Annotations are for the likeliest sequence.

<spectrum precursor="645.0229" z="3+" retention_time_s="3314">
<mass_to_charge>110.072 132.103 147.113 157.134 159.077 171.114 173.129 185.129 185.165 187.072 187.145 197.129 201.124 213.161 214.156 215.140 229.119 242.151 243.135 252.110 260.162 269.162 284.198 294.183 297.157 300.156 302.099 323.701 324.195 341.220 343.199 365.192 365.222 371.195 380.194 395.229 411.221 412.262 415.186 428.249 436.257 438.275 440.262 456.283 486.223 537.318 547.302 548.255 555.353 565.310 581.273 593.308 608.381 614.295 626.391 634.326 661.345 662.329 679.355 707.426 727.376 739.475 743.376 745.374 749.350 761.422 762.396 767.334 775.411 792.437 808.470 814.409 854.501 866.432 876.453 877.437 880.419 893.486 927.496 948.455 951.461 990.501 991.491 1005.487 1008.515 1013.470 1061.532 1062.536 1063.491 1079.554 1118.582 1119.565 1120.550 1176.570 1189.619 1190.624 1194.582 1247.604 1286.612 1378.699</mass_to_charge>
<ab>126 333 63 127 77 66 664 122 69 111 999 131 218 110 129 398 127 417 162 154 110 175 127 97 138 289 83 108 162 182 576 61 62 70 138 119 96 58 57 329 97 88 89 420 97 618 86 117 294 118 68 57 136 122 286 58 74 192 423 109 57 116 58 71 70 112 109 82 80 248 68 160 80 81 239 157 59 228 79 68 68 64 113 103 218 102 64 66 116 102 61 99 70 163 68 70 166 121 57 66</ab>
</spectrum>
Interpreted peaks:
m/z 187.145: a2
m/z 343.199: b3
m/z 679.355: y6
m/z 456.283: b4
m/z 242.151: y2-18
m/z 215.140: b2
m/z 132.103: y1
m/z 428.249: y4
m/z 555.353: b5
m/z 300.156: int. ALD
m/z 626.391: b6
m/z 792.437: y7
m/z 876.453: y8-17
m/z 893.486: y8
m/z 1008.515: y9
m/z 201.124: int. LD-28
m/z 662.329: y6-17
m/z 341.220: int. QLV
m/z 1194.582: y11
m/z 1176.570: y11-18
m/z 243.135: y2-17
m/z 252.110: int. NH
m/z 297.157: int. PAQ
m/z 608.381: b6-18
m/z 197.129: b2-18
m/z 157.134: int. AL-28
m/z 229.119: int. LD
m/z 284.198: int. LVA
m/z 110.072: imm. H
m/z 185.129: int. AL
m/z 565.310: y5
m/z 739.475: b7
m/z 991.491: y9-17
m/z 187.072: int. DA
m/z 260.162: y2
m/z 213.161: int. LV
m/z 1079.554: y10
m/z 411.221: y4-17
m/z 438.275: b4-18
m/z 302.099: int. DAD
m/z 775.411: y7-17
m/z 854.501: b8
m/z 159.077: int. DA-28
m/z 371.195: int. ALDA
m/z 185.165: int. LV-28
m/z 1062.536: y10-18 isotope
m/z 171.114: int. VA
m/z 1378.699: y13
m/z 1061.532: y10-18
m/z 990.501: y9-18
m/z 365.192: int. INH
m/z 415.186: int. LDAD
Top hit: TLQLVALDADTINHPAQL
Est. probability: 0.99
Monoisotopic mass: 1932.0316 Da
Explained intensity: 64%
Source protein: Voltage-dependent L-type calcium channel subunit beta-1 (CACNB1, Q02641)
Position in protein: 315-332
Species: Homo sapiens
Order not fixed by the main ion series: T1-L2, P15-A16

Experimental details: The sample under study is from Homo sapiens. Dissociation method: HCD.